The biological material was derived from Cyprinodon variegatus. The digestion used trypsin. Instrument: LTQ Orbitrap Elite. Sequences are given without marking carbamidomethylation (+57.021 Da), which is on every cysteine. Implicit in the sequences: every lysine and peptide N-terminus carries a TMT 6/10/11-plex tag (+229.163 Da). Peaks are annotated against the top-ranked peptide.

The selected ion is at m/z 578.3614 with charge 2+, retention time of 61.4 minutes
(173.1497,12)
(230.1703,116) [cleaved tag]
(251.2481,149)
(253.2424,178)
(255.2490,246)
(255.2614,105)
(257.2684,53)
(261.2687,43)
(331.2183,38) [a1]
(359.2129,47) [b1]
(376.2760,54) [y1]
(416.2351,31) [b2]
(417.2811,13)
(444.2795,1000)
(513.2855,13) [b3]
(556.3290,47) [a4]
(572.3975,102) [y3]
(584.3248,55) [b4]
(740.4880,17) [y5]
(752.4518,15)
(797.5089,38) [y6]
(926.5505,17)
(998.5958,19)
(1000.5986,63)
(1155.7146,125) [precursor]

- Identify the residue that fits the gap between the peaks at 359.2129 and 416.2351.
  Difference 57.0222, in line with glycine (G) (residue mass 57.0215).

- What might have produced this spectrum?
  {"EGPAPVK": "99%"}

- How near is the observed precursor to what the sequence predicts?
  Since the calculated m/z is 578.3605, the error works out to +1.5 ppm.

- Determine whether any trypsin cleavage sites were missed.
  No missed cleavages.

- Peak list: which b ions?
  b1, b2, b3 and b4.

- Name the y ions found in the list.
  y1, y3, y5 and y6.